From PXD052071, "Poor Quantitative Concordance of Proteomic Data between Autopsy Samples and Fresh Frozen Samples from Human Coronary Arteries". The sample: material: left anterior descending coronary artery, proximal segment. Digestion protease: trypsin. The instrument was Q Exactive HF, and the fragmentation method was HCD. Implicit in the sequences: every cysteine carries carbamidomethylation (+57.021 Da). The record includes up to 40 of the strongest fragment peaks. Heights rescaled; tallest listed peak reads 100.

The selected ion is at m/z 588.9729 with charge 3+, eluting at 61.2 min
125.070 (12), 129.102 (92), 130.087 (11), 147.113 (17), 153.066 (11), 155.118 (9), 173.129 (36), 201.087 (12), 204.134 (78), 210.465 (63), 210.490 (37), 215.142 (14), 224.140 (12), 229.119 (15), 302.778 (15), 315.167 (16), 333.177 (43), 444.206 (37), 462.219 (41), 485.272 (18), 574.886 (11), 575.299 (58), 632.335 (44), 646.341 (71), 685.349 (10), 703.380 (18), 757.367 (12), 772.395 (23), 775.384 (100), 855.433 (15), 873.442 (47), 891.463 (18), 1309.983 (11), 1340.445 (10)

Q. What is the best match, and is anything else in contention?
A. KLQDFASTVEALEEGK
Reliability: 99%
Could also be: none

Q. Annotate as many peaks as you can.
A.
147.113	y1
204.134	y2
333.177	y3
462.219	y4
575.299	y5
646.341	y6
775.384	y7
485.272	b4
632.335	b5
703.380	b6
891.463	b8
129.102	y1-H2O
130.087	y1-NH3
315.167	y3-H2O
444.206	y4-H2O
757.367	y7-H2O
772.395	b7-H2O
873.442	b8-H2O
201.087	int. EA
229.119	int. VE